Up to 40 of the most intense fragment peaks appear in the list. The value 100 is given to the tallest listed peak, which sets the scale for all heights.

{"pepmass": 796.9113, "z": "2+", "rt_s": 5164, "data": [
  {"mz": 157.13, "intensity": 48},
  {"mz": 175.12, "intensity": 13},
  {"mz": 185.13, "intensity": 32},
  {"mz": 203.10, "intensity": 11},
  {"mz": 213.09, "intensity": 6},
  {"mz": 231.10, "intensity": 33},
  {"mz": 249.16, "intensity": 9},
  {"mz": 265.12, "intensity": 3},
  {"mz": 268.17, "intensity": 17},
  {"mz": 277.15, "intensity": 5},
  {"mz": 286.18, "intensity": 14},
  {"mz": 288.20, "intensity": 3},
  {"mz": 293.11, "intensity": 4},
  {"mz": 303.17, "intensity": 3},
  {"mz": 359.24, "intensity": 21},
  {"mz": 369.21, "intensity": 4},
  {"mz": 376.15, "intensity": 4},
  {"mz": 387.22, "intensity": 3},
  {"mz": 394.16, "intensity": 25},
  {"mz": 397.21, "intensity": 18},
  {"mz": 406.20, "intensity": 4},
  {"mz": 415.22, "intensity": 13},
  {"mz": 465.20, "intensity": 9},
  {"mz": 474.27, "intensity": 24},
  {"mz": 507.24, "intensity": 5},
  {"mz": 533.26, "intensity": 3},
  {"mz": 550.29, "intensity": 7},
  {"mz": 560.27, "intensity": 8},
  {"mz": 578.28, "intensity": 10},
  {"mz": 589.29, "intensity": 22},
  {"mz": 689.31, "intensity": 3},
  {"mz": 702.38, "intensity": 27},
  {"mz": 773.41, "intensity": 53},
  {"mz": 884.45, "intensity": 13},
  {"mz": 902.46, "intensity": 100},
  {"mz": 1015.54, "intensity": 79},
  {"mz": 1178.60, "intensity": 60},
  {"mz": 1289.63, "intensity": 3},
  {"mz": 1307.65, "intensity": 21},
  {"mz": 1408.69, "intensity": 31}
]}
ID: AITEYIEAIDDALR - firm
Mods: none
Chemical formula: C70H113N17O25
Error: -0.8 ppm
Bonds covered: 12 of 13
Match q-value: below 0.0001
Observed mass: 1591.808 Da
Ions assigned: 175.12 (y(1)), 288.20 (y(2)), 359.24 (y(3)), 474.27 (y(4)), 589.29 (y(5)), 702.38 (y(6)), 773.41 (y(7)), 902.46 (y(8)), 1015.54 (y(9)), 1178.60 (y(10)), 1307.65 (y(11)), 1408.69 (y(12)), 185.13 (b(2)), 286.18 (b(3)), 415.22 (b(4)), 578.28 (b(5)), 884.45 (y(8)-H2O), 1289.63 (y(11)-H2O), 268.17 (b(3)-H2O), 397.21 (b(4)-H2O), 560.27 (b(5)-H2O), 157.13 (a(2)), 387.22 (a(4)), 550.29 (a(5)), 203.10 (internal TE-CO), 213.09 (internal TE-H2O), 231.10 (internal TE), 249.16 (internal YI-CO), 265.12 (internal EY-CO), 277.15 (internal YI), 293.11 (internal EY), 376.15 (internal TEY-H2O), 394.16 (internal TEY), 406.20 (internal EYI), 507.24 (internal ITEY)

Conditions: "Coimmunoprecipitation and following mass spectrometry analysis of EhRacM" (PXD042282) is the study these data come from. Sample: Entamoeba histolytica HM-1:IMSS. Sample details: strain: HM-1:IMSS; material: trophozoites; genotype: HA-EhRacM overexpression; treatment: DSP crosslinking; medium: BIS medium; extract: anti-HA co-immunoprecipitation eluate. The digest was prepared with trypsin. Instrument = Orbitrap Fusion Lumos.